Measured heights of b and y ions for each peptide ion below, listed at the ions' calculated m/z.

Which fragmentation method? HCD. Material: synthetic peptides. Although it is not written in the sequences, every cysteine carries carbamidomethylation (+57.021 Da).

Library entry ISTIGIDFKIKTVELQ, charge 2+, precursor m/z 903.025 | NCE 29
147.076:999 "y1"; 201.123:214 "b2"; 260.160:907 "y2"; 302.171:512 "b3"; 389.203:197 "y3";
415.255:178 "b4"; 472.277:429 "b5"; 585.361:135 "b6"; 589.319:107 "y5"; 608.869:55 "b11^2";
659.392:71 "b12^2"; 667.390:56 "y11^2"; 695.901:345 "y12^2"; 700.388:227 "b7"; 708.927:109 "b13^2";
717.414:436 "y6"; 752.443:356 "y13^2"; 773.448:495 "b14^2"; 802.967:460 "y14^2"; 829.990:745 "b15^2";
830.498:618 "y7"; 846.483:510 "y15^2"; 847.456:82 "b8"; 958.593:253 "y8"; 975.551:113 "b9";
1088.635:410 "b10"; 1105.662:400 "y9"; 1216.730:221 "b11"; 1220.688:733 "y10"; 1317.778:109 "b12";
1333.773:161 "y11"; 1390.794:852 "y12"; 1416.846:259 "b13"; 1503.878:128 "y13"; 1545.889:397 "b14";
1658.973:130 "b15"

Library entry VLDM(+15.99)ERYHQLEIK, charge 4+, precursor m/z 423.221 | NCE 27
147.113:146 "y1"; 213.160:57 "b2"; 260.197:296 "y2"; 384.224:23 "y6^2"; 389.239:26 "y3";
454.899:103 "y10^3"; 493.242:701 "y11^3"; 502.324:72 "y4"; 530.936:999 "y12^3"; 543.806:22 "y8^2";
594.777:9 "b9^2"; 608.328:82 "y9^2"; 630.382:95 "y5"; 681.845:107 "y10^2"; 715.840:9 "b11^2";
739.359:304 "y11^2"; 767.441:10 "y6"

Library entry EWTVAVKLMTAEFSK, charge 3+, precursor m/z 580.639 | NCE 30
147.113:388 "y1"; 234.145:170 "y2"; 316.129:125 "b2"; 381.213:219 "y3"; 510.256:95 "y4";
527.784:483 "y9^2"; 577.318:228 "y10^2"; 587.282:61 "b5"; 612.836:999 "y11^2"; 662.371:623 "y12^2";
682.341:548 "y6"; 712.895:870 "y13^2"; 805.934:68 "y14^2"; 813.381:425 "y7"; 926.465:381 "y8";
1054.560:169 "y9"

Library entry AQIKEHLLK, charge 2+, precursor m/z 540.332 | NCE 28
147.113:998 "y1"; 200.103:999 "b2"; 260.197:362 "y2"; 313.187:110 "b3"; 354.195:104 "b6^2";
410.737:154 "b7^2"; 467.279:181 "b8^2"; 504.814:165 "y8^2"; 570.325:224 "b5"; 639.382:211 "y5";
707.383:257 "b6"; 767.477:527 "y6"; 820.468:429 "b7"; 880.561:751 "y7"; 933.552:440 "b8"

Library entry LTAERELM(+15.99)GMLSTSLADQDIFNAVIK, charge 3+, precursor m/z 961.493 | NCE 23
147.113:110 "y1"; 215.139:26 "b2"; 260.197:165 "y2"; 359.265:87 "y3"; 430.302:77 "y4";
509.255:99 "b9^2"; 524.295:22 "y9^2"; 544.345:154 "y5"; 574.776:134 "b10^2"; 617.327:72 "y11^2";
631.318:193 "b11^2"; 673.869:53 "y12^2"; 674.834:108 "b12^2"; 691.414:235 "y6"; 700.362:35 "b6";
725.357:31 "b13^2"; 767.909:37 "y14^2"; 768.873:72 "b14^2"; 804.498:90 "y7"; 811.425:73 "y15^2";
813.446:91 "b7"; 825.415:63 "b15^2"; 860.934:101 "b16^2"; 918.448:102 "b17^2"; 919.525:213 "y8";
933.487:103 "y17^2"; 960.482:128 "b8"; 961.998:999 "y18^2"; 982.477:69 "b18^2"; 1017.503:59 "b9";
1039.990:75 "b19^2"; 1047.583:200 "y9"; 1096.532:56 "b20^2"; 1148.544:224 "b10"; 1162.610:555 "y10";
1170.067:40 "b21^2"; 1233.647:586 "y11"; 1234.630:260 "y22^2"; 1261.628:224 "b11"; 1262.607:190 "b23^2";
1346.731:137 "y12"; 1348.660:97 "b12"; 1433.763:122 "y13"; 1449.708:54 "b13"; 1534.811:31 "y14";
1536.740:51 "b14"; 1621.843:58 "y15"

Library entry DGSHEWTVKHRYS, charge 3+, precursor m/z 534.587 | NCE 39
106.050:183 "y1"; 173.056:92 "b2"; 281.640:276 "y4^2"; 345.688:120 "y5^2"; 395.222:37 "y6^2";
397.147:109 "b4"; 425.214:180 "y3"; 445.746:61 "y7^2"; 526.189:248 "b5"; 538.785:59 "y8^2";
562.273:999 "y4"; 603.307:109 "y9^2"; 671.836:71 "y10^2"; 690.368:545 "y5"; 712.269:86 "b6";
743.863:24 "y12^2"; 789.437:143 "y6"; 813.316:71 "b7"; 890.484:113 "y7"; 1076.564:81 "y8";
1205.606:28 "y9"

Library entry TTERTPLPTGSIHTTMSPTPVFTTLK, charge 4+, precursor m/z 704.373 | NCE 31
147.113:126 "y1"; 260.197:68 "y2"; 343.677:76 "b6^2"; 400.219:82 "b7^2"; 403.245:367 "y7^2";
589.294:97 "b5"; 609.361:234 "y5"; 797.415:97 "b15^2"; 799.431:572 "b7"; 805.482:999 "y7";
862.935:113 "b16^2"; 906.451:290 "b17^2"; 1003.582:99 "y9"; 1008.527:248 "y19^2"; 1254.669:106 "b12"

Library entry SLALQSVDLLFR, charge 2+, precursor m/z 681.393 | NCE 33
175.119:184 "y1"; 201.123:720 "b2"; 272.160:969 "b3"; 322.187:125 "y2"; 385.245:108 "b4";
435.271:135 "y3"; 548.355:260 "y4"; 663.382:289 "y5"; 762.451:236 "y6"; 849.483:999 "y7";
977.541:769 "y8"; 1090.625:300 "y9"; 1161.663:302 "y10"

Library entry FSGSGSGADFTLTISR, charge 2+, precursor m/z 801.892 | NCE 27
175.119:96 "y1"; 235.108:285 "b2"; 262.151:441 "y2"; 292.129:74 "b3"; 375.235:260 "y3";
379.161:167 "b4"; 436.183:66 "b5"; 476.283:552 "y4"; 523.215:66 "b6"; 580.236:40 "b7";
584.304:34 "y11^2"; 589.367:339 "y5"; 612.815:74 "y12^2"; 651.273:80 "b8"; 656.331:77 "y13^2";
684.841:284 "y14^2"; 690.414:538 "y6"; 728.357:205 "y15^2"; 766.300:112 "b9"; 837.483:558 "y7";
913.369:40 "b10"; 952.510:872 "y8"; 1014.416:28 "b11"; 1023.547:367 "y9"; 1080.568:999 "y10";
1127.500:28 "b12"; 1167.600:537 "y11"; 1224.622:645 "y12"; 1228.548:15 "b13"; 1311.654:170 "y13";
1368.675:286 "y14"; 1455.707:55 "y15"

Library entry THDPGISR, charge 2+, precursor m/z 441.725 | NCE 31
175.119:160 "y1"; 239.114:364 "b2"; 354.141:226 "b3"; 391.201:150 "y7^2"; 529.309:999 "y5";
644.336:260 "y6"

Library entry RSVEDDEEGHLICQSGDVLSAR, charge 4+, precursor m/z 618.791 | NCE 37
175.119:230 "y1"; 223.640:11 "y4^2"; 246.156:67 "y2"; 333.188:443 "y3"; 343.209:72 "b3";
446.272:751 "y4"; 472.251:95 "b4"; 545.341:344 "y5"; 577.739:999 "b10^2"; 587.278:98 "b5";
634.281:577 "b11^2"; 660.367:185 "y6"; 690.823:273 "b12^2"; 702.305:168 "b6"; 717.389:366 "y7";
770.838:108 "b13^2"; 804.421:184 "y8"; 831.348:81 "b7"; 834.868:32 "b14^2"; 932.480:21 "y9";
960.391:53 "b8"; 964.408:93 "b17^2"; 1017.412:194 "b9"; 1154.471:69 "b10"; 1267.555:29 "b11";
1380.639:32 "b12"

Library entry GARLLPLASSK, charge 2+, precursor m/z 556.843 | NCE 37
129.066:82 "b2"; 147.113:756 "y1"; 234.145:941 "y2"; 256.171:62 "b5^2"; 285.167:245 "b3";
304.698:999 "b6^2"; 321.177:714 "y3"; 361.240:183 "b7^2"; 392.214:312 "y4"; 396.758:208 "b8^2";
398.251:174 "b4"; 440.274:45 "b9^2"; 492.814:9 "y9^2"; 505.298:73 "y5"; 511.335:847 "b5";
602.351:374 "y6"; 608.388:59 "b6"; 715.435:72 "y7"; 721.472:914 "b7"; 792.509:767 "b8";
828.519:57 "y8"; 879.541:401 "b9"; 966.573:168 "b10"

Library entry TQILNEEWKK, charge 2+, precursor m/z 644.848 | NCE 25
147.113:101 "y1"; 230.114:999 "b2"; 275.208:63 "y2"; 343.198:347 "b3"; 456.282:63 "b4";
461.287:95 "y3"; 530.295:160 "y8^2"; 570.325:14 "b5"; 590.330:66 "y4"; 594.325:98 "y9^2";
699.367:26 "b6"; 719.372:62 "y5"; 828.410:31 "b7"; 833.415:295 "y6"; 946.499:566 "y7";
1014.489:32 "b8"; 1059.583:777 "y8"; 1142.584:22 "b9"; 1187.642:13 "y9"